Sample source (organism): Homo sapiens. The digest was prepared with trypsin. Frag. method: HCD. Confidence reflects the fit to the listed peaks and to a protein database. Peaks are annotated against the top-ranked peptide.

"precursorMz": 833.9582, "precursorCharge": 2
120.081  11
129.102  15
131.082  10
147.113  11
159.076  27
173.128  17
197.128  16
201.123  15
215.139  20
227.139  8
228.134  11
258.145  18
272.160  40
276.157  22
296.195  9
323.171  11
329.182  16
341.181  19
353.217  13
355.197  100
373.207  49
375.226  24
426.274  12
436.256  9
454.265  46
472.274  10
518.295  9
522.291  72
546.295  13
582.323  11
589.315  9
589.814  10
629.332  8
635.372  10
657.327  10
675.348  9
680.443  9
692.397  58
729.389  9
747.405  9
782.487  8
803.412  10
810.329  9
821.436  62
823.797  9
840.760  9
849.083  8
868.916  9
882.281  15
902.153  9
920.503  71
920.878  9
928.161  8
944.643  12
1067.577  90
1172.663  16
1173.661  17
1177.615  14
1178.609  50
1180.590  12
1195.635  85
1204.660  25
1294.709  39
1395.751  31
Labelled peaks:
m/z 147.113: y1
m/z 276.157: y2
m/z 375.226: y3
m/z 522.291: y4
m/z 635.372: y5
m/z 692.397: y6
m/z 821.436: y7
m/z 920.503: y8
m/z 1067.577: y9
m/z 1195.635: y10
m/z 1294.709: y11
m/z 1395.751: y12
m/z 159.076: b2
m/z 272.160: b3
m/z 373.207: b4
m/z 472.274: b5
m/z 747.405: b7
m/z 129.102: y1-H2O
m/z 258.145: y2-H2O
m/z 1177.615: y10-H2O
m/z 1178.609: y10-NH3
m/z 589.315: y10-H2O²⁺
m/z 589.814: y10-NH3²⁺
m/z 355.197: b4-H2O
m/z 454.265: b5-H2O
m/z 582.323: b6-H2O
m/z 729.389: b7-H2O
m/z 131.082: a2
m/z 173.128: TV-CO internal
m/z 197.128: LT-H2O internal
m/z 201.123: TV internal
m/z 215.139: LT internal
m/z 228.134: VQ internal
m/z 329.182: TVQ internal
m/z 120.081: immonium F
Suggested sequence: SALTVQFVQ(deam)GIFVEK [99%]
Mods: deamidation on Q9 | Calculated mass: 1665.8978 Da | Precursor error: +2.4 ppm | Explained intensity: 77% | Residues the ladder does not order: S1-A2